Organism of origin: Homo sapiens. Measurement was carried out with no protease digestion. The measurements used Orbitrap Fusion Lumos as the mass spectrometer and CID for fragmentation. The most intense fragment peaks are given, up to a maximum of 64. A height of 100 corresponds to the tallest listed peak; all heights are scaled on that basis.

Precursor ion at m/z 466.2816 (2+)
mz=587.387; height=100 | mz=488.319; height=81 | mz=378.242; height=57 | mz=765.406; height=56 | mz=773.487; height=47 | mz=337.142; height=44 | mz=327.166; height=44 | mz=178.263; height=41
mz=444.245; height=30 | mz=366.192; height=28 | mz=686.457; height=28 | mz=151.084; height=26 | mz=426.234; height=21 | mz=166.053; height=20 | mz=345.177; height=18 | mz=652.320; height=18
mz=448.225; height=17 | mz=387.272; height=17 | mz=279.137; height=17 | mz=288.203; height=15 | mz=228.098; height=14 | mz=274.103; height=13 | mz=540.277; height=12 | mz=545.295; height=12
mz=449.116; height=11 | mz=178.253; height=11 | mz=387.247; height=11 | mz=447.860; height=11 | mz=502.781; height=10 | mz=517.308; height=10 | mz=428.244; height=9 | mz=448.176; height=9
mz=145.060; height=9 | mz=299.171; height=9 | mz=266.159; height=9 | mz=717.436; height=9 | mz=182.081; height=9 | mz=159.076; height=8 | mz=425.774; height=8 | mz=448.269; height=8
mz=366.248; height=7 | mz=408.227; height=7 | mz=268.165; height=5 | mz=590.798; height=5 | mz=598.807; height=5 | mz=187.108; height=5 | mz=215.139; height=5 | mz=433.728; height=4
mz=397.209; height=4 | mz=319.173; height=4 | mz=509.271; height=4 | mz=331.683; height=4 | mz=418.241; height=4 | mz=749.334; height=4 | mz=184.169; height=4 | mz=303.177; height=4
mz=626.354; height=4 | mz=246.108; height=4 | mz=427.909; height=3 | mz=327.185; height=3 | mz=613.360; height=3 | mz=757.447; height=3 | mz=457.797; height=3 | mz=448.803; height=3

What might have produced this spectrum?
{"SASVVTVLR": "99%"}

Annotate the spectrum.
- 288.203: y2
- 387.272: y3
- 488.319: y4
- 587.387: y5
- 686.457: y6
- 773.487: y7
- 387.247: y7^2+
- 159.076: b2
- 246.108: b3
- 345.177: b4
- 444.245: b5
- 545.295: b6
- 757.447: b8
- 378.242: y7-18^2+
- 228.098: b3-18
- 327.166: b4-18
- 426.234: b5-18
- 626.354: b7-18
- 187.108: internal SV

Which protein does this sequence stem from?
Neuroplastin (NPTN, Q9Y639), residues 324 to 332.

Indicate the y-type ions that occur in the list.
y2, y3, y4, y5, y6 and y7.

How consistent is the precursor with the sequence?
theoretical_mz=466.2822; error=-1.3 ppm.